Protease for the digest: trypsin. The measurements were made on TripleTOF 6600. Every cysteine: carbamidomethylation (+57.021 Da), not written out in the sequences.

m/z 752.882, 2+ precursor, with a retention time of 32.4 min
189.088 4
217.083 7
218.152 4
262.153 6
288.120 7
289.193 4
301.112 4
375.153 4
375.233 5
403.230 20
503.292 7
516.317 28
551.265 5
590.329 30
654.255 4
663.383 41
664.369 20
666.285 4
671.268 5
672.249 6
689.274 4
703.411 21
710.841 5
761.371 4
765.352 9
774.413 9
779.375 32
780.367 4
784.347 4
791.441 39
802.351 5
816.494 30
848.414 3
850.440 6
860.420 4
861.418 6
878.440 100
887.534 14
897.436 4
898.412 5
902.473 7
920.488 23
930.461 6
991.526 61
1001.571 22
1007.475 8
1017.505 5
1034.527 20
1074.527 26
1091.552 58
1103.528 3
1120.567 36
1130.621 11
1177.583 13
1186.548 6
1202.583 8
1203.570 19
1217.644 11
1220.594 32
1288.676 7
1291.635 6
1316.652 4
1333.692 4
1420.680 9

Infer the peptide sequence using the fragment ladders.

Precursor m/z = 752.882, charge = 2+, neutral mass = 1503.749 Da.

y ladder, starting at 19.018 for water plus a proton, read from the C-terminus:
y2 262.153: +243.135 = maybe D + K, or R + S; order not shown
y3 375.233: +113.080 = L/I
y4 503.292: +128.059 = Q
y5 590.329: +87.037 = S
y6 703.411: +113.082 = L/I
y7 816.494: +113.083 = L/I
y8 887.534: +71.040 = A
y9 1001.571: +114.037 = N
y10 1130.621: +129.050 = E
y11 1217.644: +87.023 = S
y12 1288.676: +71.032 = A
Difference between MH+ and the last y ion: 216.08 = maybe D + T, or E + S; order not shown

The b-ion series, read from the N-terminus, with a start of 1.007 (one proton):
b2 217.083: +216.076 = maybe D + T, or E + S; order not shown
b3 288.120: +71.037 = A
b4 375.153: +87.033 = S
b? 689.274: +314.121 = maybe Q + W; order not shown
b? 802.351: +113.077 = L/I

What the steps support is [216.076 Da]ASENALLSQL[243.135 Da]; they leave the rest open. Any L could be I.

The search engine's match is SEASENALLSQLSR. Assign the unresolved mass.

216.076 Da is SE, whose residues add up to 216.075.
243.135 Da is SR, whose residues add up to 243.133.
Whole peptide: calculated 1503.753 Da, measured 1503.749.

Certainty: confident, 99%
Peak assignments:
189.088 → a2
217.083 → b2
262.153 → y2
288.120 → b3
375.153 → b4
375.233 → y3
503.292 → y4
590.329 → y5
671.268 → b7-H2O
672.249 → b7-NH3
689.274 → b7
703.411 → y6
784.347 → b8-H2O
802.351 → b8
816.494 → y7
887.534 → y8
897.436 → b9-H2O
898.412 → b9-NH3
1001.571 → y9
1130.621 → y10
1217.644 → y11
1288.676 → y12